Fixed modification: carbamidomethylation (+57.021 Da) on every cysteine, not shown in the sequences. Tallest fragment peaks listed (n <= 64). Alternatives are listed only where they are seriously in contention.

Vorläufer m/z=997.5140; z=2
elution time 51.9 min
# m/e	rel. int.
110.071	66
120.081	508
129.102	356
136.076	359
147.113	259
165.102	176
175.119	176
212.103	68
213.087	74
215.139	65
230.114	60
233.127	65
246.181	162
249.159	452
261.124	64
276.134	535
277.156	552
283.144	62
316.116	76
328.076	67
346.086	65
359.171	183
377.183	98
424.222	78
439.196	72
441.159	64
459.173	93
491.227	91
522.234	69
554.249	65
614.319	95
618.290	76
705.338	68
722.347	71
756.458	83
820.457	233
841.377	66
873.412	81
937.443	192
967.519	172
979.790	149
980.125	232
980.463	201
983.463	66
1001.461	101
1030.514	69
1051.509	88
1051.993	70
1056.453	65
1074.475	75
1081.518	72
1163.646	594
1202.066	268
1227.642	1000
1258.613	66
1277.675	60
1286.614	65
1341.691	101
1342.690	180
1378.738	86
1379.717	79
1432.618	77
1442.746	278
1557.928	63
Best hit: LYFQTNPYFTNM[+15.9949]VIVK - firm
Modified residues: oxidation on M12 | Chemical formula: C95H140N20O25S | Monoisotopic mass: 1993.0019 Da | Intensity explained: 65% | Backbone bonds with an ion: 9 of 15 | Precursor neutral mass: 1993.013 Da | Stretches of unproven order: L1-Y2, P7-Y8, T10-I14
Interpreted peaks: 120.081 [imm(F)], 129.102 [y1-H2O], 136.076 [imm(Y)], 147.113 [y1], 212.103 [internal NP], 230.114 [internal QT], 233.127 [internal PY-CO], 246.181 [y2], 249.159 [a2], 261.124 [internal PY], 276.134 [internal FQ], 277.156 [b2], 359.171 [internal FQT-H2O], 377.183 [internal FQT], 424.222 [b3], 439.196 [internal YFQ], 491.227 [internal FQTN], 522.234 [internal NPYF], 614.319 [y10^2], 756.458 [y7-CH4SO], 820.457 [y7], 967.519 [y8], 1163.646 [y10-CH4SO], 1227.642 [y10], 1341.691 [y11], 1378.738 [y12-CH4SO], 1442.746 [y12]

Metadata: The sample originates from Homo sapiens. Enzyme used for proteolysis: trypsin. Method used for fragmentation: HCD.